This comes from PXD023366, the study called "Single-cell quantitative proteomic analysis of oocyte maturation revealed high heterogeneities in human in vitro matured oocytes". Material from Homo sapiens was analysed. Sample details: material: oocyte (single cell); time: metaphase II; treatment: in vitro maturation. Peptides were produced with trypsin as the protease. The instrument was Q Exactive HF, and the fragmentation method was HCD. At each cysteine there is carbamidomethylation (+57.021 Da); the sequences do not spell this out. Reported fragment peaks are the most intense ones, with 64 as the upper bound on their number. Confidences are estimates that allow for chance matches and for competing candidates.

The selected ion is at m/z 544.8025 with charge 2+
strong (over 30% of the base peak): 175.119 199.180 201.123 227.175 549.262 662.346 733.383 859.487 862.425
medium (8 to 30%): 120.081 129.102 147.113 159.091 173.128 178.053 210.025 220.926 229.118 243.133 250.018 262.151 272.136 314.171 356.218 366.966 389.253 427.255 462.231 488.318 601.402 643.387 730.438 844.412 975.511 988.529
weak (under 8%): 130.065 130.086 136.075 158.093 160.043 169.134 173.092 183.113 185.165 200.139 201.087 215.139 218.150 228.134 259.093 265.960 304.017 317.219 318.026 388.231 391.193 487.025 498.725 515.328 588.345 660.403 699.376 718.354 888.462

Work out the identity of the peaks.
862.425 [y8], 199.180 [a2], 549.262 [y5], 733.383 [y7], 227.175 [b2], 201.123 [internal LS], 662.346 [y6], 175.119 [y1], 262.151 [y2], 173.128 [internal LS-CO], 314.171 [internal LEA], 462.231 [y4], 975.511 [y9], 844.412 [y8-H2O], 356.218 [b3], 243.133 [internal LE], 427.255 [b4], 183.113 [internal LS-H2O], 201.087 [internal EA], 391.193 [y3], 215.139 [internal LE-CO], 158.093 [y1-NH3], 173.092 [internal EA-CO]

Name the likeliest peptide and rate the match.
LLEALSAESR (99%)

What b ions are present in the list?
b2, b3 and b4.

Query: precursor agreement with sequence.
Theoretical m/z = 544.8009, thus error = +2.9 ppm.